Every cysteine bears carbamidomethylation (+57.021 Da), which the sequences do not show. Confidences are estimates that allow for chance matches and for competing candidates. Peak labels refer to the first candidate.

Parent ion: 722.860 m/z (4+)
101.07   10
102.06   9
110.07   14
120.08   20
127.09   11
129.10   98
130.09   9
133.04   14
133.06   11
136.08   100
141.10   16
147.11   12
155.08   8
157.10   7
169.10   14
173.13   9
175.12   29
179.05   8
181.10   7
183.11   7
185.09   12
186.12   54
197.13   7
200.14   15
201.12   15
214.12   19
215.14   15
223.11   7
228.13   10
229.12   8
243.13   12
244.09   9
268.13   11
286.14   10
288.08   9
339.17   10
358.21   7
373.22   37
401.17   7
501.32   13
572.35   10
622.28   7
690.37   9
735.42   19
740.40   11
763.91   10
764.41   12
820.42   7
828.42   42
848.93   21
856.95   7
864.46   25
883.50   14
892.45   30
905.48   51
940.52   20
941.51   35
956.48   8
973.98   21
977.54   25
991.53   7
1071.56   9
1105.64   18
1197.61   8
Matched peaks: 175.12 y1 +R | 373.22 y3 +PT | 501.32 y4 +K | 572.35 y5 +A | 735.42 y6 +Y | 864.46 y7 +E | 977.54 y8 +I | 1105.64 y9 +K | 740.40 y12 2+ +CTL | 820.42 y13 2+ +C | 848.93 y14 2+ +G | 892.45 y15 2+ +S | 973.98 y16 2+ +Y | 200.14 b2 +AK | 358.21 b4 +AS | 828.42 b9 | 941.51 b10 +I | 183.11 b2-NH3 | 127.09 b3-H2O 2+ | 173.13 internal-SL-CO | 197.13 internal-TL-H2O | 201.12 internal-SL | 215.14 internal-TL | 228.13 internal-LN | 229.12 internal-DI | 243.13 internal-IE | 244.09 internal-GAD | 102.06 imm(E) | 133.04 imm(C(cam)) | 136.08 imm(Y)
Top candidate: AKASLNGADIYSGCCTLKIEYAKPTR via the M+1 peak
Est. probability: 80%
Competing matches: AKASLN[Deamidated]GADIYSGCCTLKIEYAKPTR (confidence 10%)
Protein match: Heterogeneous nuclear ribonucleoprotein L (HNRNPL, P14866) | Precursor neutral mass: 2887.411 Da (M+1 peak)

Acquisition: The sample derives from Homo sapiens. Proteolysis: trypsin. Fragmentation was done with HCD.